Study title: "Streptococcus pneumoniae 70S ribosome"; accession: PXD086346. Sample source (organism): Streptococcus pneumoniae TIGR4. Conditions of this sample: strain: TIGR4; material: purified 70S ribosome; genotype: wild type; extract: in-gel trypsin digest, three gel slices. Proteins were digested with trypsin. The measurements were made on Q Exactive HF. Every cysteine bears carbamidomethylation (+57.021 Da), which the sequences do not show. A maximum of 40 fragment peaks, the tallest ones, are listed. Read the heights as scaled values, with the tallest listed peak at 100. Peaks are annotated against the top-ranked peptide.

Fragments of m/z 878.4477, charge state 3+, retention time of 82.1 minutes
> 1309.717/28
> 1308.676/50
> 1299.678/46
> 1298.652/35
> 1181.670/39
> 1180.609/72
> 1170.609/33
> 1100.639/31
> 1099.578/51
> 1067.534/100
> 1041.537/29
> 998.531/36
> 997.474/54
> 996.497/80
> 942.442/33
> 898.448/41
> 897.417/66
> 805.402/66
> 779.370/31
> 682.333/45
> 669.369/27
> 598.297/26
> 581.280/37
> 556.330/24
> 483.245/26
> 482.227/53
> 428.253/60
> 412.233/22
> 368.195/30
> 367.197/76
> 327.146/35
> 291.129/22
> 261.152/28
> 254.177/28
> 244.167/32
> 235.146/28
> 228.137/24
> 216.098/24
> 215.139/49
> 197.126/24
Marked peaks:
367.197	y3 +GYK
482.227	y4 +D
682.333	y6 +TV
897.417	y8 +NT
996.497	y9 +V
1067.534	y10 +A
1180.609	y11 +L
1308.676	y13 +GA
779.370	b6
942.442	b7 +Y
598.297	b5-18
Best hit: VSDKWYYVNGLGALAVNTTVDGYK
Match probability: 90%
Alternatives: none close
Modified residues: none; Molecular formula: C121H181N29O37; Calculated mass: 2632.3173 Da; Precursor mass error: +1.5 ppm; Explained intensity: 39%; Bond coverage: 10 of 23; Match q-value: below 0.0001; Organism: Streptococcus pneumoniae; Residues the ladder does not order: V1-Y6, V8-L11, G12-A13, N17-T18, T19-V20, G22-K24